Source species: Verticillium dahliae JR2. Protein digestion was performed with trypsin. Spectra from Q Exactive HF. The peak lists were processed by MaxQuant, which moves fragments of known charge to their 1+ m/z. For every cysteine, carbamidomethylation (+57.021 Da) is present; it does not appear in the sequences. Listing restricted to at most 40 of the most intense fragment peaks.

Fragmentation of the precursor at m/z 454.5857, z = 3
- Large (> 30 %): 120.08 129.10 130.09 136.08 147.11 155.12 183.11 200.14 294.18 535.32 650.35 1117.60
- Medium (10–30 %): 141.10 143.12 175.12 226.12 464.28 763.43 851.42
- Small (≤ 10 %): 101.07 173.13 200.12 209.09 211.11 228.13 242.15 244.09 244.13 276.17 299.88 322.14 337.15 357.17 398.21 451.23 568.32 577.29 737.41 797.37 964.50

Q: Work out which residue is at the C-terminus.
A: That is lysine (K).

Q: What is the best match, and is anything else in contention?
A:
1. NLQDKLDAGIFK (very high)

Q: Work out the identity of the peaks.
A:
147.11: y(1)+ +K
294.18: y(2)+ +F
464.28: y(4)+ +GI
535.32: y(5)+ +A
650.35: y(6)+ +D
763.43: y(7)+ +L
228.13: b(2)+ +NL
129.10: y(1)-H2O+
130.09: y(1)-NH3+
276.17: y(2)-H2O+
1117.60: y(10)-NH3+
211.11: b(2)-NH3+
200.14: a(2)+
242.15: int. LQ
244.09: int. QD
244.13: int. DK
357.17: int. LQD
101.07: immonium Q
120.08: immonium F

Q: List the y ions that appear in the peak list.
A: y1, y2, y4, y5, y6 and y7.

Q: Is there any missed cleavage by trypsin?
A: It contains 1, located after K5.

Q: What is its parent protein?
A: YCII-related domain-containing protein (BJF96_g2628, A0A2J8DCP0), residues 61 to 72.

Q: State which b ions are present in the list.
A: b2.